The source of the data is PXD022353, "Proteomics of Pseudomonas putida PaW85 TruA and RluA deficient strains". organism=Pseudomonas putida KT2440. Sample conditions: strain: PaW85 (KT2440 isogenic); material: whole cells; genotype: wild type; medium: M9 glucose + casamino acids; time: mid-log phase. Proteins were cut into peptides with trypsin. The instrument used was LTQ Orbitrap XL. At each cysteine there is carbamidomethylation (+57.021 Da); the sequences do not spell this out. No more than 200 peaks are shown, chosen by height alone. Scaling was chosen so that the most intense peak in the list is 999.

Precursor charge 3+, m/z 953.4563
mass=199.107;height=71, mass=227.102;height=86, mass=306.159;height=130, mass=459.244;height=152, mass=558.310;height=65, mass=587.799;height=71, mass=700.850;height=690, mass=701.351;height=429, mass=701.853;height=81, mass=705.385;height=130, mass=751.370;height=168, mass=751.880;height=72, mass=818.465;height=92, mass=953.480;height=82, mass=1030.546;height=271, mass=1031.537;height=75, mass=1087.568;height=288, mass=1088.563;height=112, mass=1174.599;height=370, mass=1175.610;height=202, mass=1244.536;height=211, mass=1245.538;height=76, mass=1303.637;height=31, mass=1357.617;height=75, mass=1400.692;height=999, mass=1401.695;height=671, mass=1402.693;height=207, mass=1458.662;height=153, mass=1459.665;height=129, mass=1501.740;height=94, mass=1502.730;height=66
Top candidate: WFNDEKGYGFITPESGPDLFVHFR
Confidence: probable, 90%
PTMs: none
Elemental formula: C136H184N32O37
Calculated mass: 2857.3500 Da
Precursor mass error: -1.0 ppm
Matched intensity: 96%
Bonds covered: 11 of 23
Neutral mass: 2857.347 Da
Order not shown by the fragments: W1-F10, P17-D18, H22-R24
Peak labels: int TP at 199.107, int PE at 227.102, a2 at 306.159, y3 at 459.244, y4 at 558.310, y10^2 at 587.799, y12^2 at 700.850, y12^2 isotope at 701.351, y12^2 2nd isotope at 701.853, y5 at 705.385, y13^2 at 751.370, y6 at 818.465, y8 at 1030.546, y9 at 1087.568, y9 isotope at 1088.563, y10 at 1174.599, y10 isotope at 1175.610, b10 at 1244.536, b10 isotope at 1245.538, y11 at 1303.637, b11 at 1357.617, y12 at 1400.692, y12 isotope at 1401.695, y12 2nd isotope at 1402.693, b12 at 1458.662, b12 isotope at 1459.665, y13 at 1501.740, y13 isotope at 1502.730